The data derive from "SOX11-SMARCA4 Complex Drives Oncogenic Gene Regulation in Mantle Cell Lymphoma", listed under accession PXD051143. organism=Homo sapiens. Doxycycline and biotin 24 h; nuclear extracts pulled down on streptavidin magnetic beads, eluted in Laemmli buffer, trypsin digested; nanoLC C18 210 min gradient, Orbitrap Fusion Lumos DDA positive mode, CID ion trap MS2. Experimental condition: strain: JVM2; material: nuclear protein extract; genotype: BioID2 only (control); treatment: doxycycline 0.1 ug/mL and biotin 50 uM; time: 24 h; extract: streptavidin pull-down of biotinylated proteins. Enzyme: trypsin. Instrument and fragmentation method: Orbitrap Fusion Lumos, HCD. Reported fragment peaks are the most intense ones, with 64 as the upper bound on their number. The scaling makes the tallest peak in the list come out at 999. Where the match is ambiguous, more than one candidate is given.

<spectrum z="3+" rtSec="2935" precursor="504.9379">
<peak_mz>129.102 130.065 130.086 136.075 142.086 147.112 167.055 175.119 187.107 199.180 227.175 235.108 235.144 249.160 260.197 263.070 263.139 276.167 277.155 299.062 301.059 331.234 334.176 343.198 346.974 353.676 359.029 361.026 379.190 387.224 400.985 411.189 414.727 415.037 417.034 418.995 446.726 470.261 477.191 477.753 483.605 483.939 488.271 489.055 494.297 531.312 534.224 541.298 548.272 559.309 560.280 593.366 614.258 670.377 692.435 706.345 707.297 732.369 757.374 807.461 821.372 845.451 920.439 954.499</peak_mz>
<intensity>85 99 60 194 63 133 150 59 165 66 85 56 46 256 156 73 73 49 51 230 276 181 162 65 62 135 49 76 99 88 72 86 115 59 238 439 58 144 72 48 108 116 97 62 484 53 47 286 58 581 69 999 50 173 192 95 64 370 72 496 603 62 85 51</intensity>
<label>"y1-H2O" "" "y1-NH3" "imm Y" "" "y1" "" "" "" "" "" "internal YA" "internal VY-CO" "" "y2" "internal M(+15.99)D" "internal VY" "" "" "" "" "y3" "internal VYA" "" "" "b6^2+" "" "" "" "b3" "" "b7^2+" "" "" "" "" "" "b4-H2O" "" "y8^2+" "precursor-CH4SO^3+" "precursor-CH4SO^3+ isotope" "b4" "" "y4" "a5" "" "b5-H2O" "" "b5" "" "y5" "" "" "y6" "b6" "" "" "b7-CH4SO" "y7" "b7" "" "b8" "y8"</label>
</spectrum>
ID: K(+58.01)TVTAM(+15.99)DVVYALK
Confidence: 0.75
Observed mass: 1511.792 Da